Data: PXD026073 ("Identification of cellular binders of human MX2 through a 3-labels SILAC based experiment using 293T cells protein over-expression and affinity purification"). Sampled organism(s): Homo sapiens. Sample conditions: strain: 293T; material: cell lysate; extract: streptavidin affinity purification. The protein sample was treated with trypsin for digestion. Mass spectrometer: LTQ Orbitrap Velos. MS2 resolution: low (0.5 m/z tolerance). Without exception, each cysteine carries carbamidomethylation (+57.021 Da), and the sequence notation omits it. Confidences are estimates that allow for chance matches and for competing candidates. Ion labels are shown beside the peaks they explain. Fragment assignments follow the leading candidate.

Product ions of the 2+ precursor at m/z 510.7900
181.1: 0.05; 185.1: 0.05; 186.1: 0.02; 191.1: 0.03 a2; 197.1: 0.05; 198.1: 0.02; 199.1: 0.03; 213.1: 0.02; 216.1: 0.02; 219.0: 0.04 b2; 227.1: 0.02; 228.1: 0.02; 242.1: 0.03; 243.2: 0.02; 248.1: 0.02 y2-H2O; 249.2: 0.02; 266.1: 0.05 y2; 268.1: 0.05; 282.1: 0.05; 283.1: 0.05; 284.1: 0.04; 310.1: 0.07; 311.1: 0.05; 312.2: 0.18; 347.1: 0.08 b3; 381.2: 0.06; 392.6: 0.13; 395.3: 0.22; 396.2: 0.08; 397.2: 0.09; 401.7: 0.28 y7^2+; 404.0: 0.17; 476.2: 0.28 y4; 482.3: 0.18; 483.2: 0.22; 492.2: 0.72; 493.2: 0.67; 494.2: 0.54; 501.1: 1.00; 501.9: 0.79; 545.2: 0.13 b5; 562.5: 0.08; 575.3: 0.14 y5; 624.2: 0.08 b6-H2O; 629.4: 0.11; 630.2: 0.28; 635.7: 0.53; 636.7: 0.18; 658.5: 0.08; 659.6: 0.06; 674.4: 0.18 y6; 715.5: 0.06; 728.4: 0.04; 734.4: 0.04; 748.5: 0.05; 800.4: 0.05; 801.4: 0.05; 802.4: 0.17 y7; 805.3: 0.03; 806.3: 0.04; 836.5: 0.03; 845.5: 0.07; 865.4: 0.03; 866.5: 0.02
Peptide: SMQVVPLDK[+4.0251] - 0.95
PTMs: a SILAC label on K9; Chemical formula: C44H73[2H]4N11O14S; Mass error: +3.1 ppm; Explained intensity: 16%; Cleavages seen: 5 of 8; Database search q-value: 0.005; Protein: Guanine nucleotide-binding protein-like 3 (GNL3, Q9BVP2); Location: 291-299; Protein's organism: Homo sapiens